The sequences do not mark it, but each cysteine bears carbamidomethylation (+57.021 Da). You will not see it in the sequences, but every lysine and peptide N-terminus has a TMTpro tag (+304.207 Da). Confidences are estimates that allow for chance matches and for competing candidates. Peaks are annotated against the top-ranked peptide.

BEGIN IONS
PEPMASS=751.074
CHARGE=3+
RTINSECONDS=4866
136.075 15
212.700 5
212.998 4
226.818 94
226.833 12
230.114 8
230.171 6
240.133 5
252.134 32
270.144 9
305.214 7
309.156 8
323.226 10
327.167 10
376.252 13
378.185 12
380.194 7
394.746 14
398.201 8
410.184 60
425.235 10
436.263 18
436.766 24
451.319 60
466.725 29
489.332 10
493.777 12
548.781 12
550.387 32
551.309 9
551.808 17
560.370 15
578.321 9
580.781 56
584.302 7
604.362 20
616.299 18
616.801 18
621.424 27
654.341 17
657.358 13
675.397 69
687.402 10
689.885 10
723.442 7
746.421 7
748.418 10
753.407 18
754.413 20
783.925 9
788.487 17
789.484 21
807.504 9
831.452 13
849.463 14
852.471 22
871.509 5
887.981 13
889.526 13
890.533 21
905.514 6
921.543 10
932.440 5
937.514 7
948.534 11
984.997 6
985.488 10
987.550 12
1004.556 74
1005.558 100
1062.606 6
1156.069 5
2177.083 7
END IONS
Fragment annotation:
y1: 451.319
b4^2: 410.184
b7^2: 580.781
y2: 550.387
b5^2: 466.725
y3: 621.424
b8^2 M+1: 616.801
b8^2: 616.299
y5: 921.543
y4: 807.504
cleaved tag: 305.214
b5: 932.440
Assignment: M[Oxidation]HDDLIDAVNWAVK
ID confidence: 0.99
Modifications: oxidation on M1 | Protein match: Dipeptidyl anminopeptidase (Bd2519, Q6MK90) | Species: Bdellovibrio bacteriovorus | Measured neutral mass: 2250.200 Da | Stretches of unproven order: M1-D4, I6-D7

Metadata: Organism: Bdellovibrio bacteriovorus HD100. Conditions of this sample: strain: HD100 and K-12 MG1655; material: cell pellet; genotype: wild type; medium: Ca/HEPES buffer. Peptides were produced with trypsin as the protease. Which instrument? Orbitrap Fusion Lumos.